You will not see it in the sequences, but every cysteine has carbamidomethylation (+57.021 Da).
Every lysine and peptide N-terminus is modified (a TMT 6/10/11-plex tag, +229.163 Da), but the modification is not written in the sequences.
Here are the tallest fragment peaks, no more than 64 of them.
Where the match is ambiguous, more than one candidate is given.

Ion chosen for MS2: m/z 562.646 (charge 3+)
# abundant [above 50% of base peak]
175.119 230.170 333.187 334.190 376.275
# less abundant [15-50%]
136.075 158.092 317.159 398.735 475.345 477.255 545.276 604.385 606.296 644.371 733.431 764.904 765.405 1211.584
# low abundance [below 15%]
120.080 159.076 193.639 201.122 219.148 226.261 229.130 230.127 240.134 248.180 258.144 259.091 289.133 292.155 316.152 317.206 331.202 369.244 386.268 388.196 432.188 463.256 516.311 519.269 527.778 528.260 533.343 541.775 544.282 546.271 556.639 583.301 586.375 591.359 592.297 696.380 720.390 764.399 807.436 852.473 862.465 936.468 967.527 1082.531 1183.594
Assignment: RFQYEEEVK
Estimated probability: 0.99
Formula: C71[13C]8H122N16[15N]2O22
Calculated mass: 1684.9190 Da
Matched intensity: 39%
Cleavages seen: 8 of 8
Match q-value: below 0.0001
Source protein: Crooked neck-like protein 1 (CRNKL1, Q9BZJ0)
Protein positions: 477-485
Protein's organism: Homo sapiens
Precursor neutral mass: 1684.916 Da
Order not fixed by the main ion series: none
Fragment matches: y1 (376.28) | y2 (475.35) | y3 (604.39) | y4 (733.43) | y5 (862.47) | b1 (386.27) | b1^2 (193.64) | b2 (533.34) | b3^2 (331.20) | b5^2 (477.26) | b6^2 (541.78) | b7 (1211.58) | b7^2 (606.30) | y3-18 (586.38) | b2-17 (516.31) | b3-17 (644.37) | b4-17 (807.44) | b5-17 (936.47) | a7 (1183.59) | p-18^3 (556.64) | imm(F) (120.08) | imm(Y) (136.08) | whole tag (230.17)

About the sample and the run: The origin of the sample is Homo sapiens. Proteins were subjected to digestion with trypsin. Instrument: Orbitrap Fusion; fragmentation: HCD.